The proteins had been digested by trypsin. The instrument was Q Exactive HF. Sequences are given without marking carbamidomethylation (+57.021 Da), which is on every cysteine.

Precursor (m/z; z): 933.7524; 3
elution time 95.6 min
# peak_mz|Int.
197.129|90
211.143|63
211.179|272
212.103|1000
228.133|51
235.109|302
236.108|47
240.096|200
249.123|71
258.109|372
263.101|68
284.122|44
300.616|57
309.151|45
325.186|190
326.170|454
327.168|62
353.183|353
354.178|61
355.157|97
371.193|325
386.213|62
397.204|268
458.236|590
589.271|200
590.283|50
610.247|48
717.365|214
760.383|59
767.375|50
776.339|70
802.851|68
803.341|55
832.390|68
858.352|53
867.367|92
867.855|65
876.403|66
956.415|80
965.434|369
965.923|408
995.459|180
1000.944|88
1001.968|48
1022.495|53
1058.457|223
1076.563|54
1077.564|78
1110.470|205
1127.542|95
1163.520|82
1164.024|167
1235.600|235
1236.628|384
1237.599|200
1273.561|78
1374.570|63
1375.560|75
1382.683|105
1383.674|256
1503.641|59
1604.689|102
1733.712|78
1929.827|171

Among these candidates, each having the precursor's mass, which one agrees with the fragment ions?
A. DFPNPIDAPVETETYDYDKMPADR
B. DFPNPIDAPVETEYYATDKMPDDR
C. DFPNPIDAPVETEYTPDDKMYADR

A, namely DFPNPIDAPVETETYDYDKMPADR. Matched b and y ions stand at 19 for A, 13 for B and 13 for C.

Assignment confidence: almost certain
Labelled peaks: 458.236 = y4 | 589.271 = y5 | 717.365 = y6 | 832.390 = y7 | 995.459 = y8 | 1110.470 = y9 | 1273.561 = y10 | 1374.570 = y11 | 1503.641 = y12 | 1604.689 = y13 | 802.851 = y13^2 | 1733.712 = y14 | 867.367 = y14^2 | 1929.827 = y16 | 965.434 = y16^2 | 1000.944 = y17^2 | 1058.457 = y18^2 | 1163.520 = y20^2 | 263.101 = b2 | 858.352 = y14-18^2 | 956.415 = y16-18^2 | 235.109 = a2 | 284.122 = int(DAP) | 309.151 = int(PNP) | 325.186 = int(NPI) | 326.170 = int(PID) | 397.204 = int(PIDA) | 236.108 = a2 M+1 | 327.168 = int(PID) M+1 | 590.283 = y5 M+1 | 803.341 = y13^2 M+1 | 867.855 = y14^2 M+1 | 965.923 = y16^2 M+1 | 1164.024 = y20^2 M+1 | 1375.560 = y11 M+1